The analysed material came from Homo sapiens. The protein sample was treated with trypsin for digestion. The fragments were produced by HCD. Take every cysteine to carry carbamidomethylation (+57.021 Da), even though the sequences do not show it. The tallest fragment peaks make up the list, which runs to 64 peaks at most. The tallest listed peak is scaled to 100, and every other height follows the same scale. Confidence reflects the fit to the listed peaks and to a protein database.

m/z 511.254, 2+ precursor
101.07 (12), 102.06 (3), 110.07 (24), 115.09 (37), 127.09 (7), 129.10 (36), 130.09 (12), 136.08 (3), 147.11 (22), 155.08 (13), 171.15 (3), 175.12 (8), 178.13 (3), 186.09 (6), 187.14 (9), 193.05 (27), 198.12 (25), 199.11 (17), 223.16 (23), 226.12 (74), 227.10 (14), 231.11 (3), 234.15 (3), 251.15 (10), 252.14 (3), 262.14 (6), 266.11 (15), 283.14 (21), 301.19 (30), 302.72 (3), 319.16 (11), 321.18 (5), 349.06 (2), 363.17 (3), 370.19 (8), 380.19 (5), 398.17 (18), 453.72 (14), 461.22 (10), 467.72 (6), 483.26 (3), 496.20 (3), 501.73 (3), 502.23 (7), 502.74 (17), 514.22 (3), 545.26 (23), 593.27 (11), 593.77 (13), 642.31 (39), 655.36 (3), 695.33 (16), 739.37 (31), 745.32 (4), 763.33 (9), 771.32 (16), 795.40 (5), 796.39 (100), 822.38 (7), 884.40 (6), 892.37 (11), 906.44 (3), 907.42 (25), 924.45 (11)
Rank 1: PQGPPPQ[+0.9840]GDK, 0.99
Molecular formula: C44H68N12O16; Theoretical neutral mass: 1020.4876 Da; Intensity explained: 62%; Bond coverage: 8 of 9; Observed mass: 1020.493 Da
Peak identities:
imm Q: 101.07
internal-GP-CO: 127.09
y1-H2O: 129.10
y1-NH3: 130.09
y1: 147.11
internal-GP: 155.08
internal-QG: 186.09
a2: 198.12
internal-PQ[+0.9840]-CO: 199.11
b2: 226.12
internal-PQ[+0.9840]: 227.10
internal-GPP: 252.14
y2: 262.14
b3-NH3: 266.11
b3: 283.14
y3: 319.16
b4-NH3: 363.17
y7++: 370.19
b4: 380.19
y9-H2O++: 453.72
internal-PPQ[+0.9840]GD: 496.20
precursor-NH3++: 502.74
y5: 545.26
y6: 642.31
y7: 739.37
y8: 796.39
y9-H2O: 906.44
y9-NH3: 907.42
y9: 924.45